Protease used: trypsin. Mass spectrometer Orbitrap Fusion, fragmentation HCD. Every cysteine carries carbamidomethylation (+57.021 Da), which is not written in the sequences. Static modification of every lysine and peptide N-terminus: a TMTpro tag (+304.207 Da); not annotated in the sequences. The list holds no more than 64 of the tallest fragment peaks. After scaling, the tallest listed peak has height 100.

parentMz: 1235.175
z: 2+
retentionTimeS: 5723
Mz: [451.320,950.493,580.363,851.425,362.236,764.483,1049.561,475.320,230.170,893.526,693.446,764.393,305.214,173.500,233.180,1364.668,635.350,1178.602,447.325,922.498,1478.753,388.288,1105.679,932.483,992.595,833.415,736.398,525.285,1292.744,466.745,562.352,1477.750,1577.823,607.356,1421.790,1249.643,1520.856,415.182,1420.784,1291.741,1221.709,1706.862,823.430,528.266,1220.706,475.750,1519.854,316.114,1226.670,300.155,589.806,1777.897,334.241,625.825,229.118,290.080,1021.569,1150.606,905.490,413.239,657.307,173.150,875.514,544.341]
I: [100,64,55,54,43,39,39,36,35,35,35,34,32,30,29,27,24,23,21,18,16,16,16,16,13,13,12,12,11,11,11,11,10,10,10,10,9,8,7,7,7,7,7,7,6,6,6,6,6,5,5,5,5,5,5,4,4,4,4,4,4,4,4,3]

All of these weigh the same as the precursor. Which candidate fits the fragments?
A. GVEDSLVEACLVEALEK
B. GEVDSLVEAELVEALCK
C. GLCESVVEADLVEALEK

Answer: C
Matching b and y ions: 11 for A, 3 for B and 22 for C.

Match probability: 99%
Peak annotations: 451.320 (y1), 950.493 (b6), 580.363 (y2), 851.425 (b5), 362.236 (b1), 764.483 (y4), 1049.561 (b7), 475.320 (b2), 893.526 (y5), 693.446 (y3), 764.393 (b4), 305.214 (intact tag), 1364.668 (b10), 635.350 (b3), 1178.602 (b8), 447.325 (a2), 922.498 (a6), 1478.753 (b11 13C), 1105.679 (y7), 932.483 (b6-H2O), 992.595 (y6), 833.415 (b5-H2O), 736.398 (a4), 1292.744 (y9 13C), 562.352 (y2-H2O), 1477.750 (b11), 607.356 (a3), 1421.790 (y10 13C), 1249.643 (b9), 1520.856 (y11 13C), 415.182 (int(VEAD)), 1420.784 (y10), 1291.741 (y9), 1221.709 (y8 13C), 823.430 (a5), 1220.706 (y8), 1519.854 (y11), 316.114 (int(EAD)), 1226.670 (parent-NH3^2+), 300.155 (int(VEA)), 334.241 (a1), 229.118 (int(VE)), 290.080 (int(CE)), 1021.569 (a7), 1150.606 (a8), 413.239 (int(LVEA)), 875.514 (y5-H2O)